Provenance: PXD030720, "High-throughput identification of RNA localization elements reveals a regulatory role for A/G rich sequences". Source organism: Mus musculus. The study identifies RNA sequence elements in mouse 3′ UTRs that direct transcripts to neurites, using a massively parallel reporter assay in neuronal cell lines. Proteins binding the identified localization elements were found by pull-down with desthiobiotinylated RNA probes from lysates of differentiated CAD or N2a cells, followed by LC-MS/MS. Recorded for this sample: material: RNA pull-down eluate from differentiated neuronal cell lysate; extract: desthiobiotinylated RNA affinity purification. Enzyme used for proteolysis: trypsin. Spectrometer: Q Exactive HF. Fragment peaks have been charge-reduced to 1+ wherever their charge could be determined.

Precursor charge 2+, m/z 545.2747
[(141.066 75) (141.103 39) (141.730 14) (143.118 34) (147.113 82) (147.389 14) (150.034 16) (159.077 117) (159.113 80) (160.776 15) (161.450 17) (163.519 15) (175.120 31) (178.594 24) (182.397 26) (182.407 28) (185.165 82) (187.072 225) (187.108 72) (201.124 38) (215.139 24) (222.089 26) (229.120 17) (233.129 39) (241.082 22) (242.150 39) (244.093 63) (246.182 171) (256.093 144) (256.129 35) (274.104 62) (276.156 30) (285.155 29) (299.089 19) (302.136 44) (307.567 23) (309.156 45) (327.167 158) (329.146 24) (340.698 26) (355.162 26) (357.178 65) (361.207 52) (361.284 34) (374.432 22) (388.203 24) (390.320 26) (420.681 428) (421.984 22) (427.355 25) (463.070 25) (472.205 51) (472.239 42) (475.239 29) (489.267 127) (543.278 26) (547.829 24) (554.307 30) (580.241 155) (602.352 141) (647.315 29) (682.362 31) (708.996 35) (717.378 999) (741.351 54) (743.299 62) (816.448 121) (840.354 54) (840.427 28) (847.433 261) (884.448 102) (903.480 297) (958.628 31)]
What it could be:
- ADSVDIQDVK: high, 99%
Mods: none | Chemical formula: C45H76N12O19 | Protein: Probable ATP-dependent RNA helicase DHX34 (Dhx34, Q9DBV3) | Location: 763-772 | Precursor neutral mass: 1088.535 Da | Order not shown by the fragments: A1-D2
Peak labels: 147.113 y1, 159.077 a2, 159.113 int SV-CO, 187.072 b2, 187.108 int SV, 201.124 int DI-CO, 229.120 int DI, 242.150 int IQ, 244.093 int QD, 246.182 y2, 256.093 b3-H2O, 274.104 b3, 302.136 int DSV, 355.162 b4-H2O, 357.178 int DIQ, 361.207 y3, 472.205 int DIQD, 472.239 y4-NH3, 489.267 y4, 602.352 y5, 717.378 y6, 816.448 y7, 903.480 y8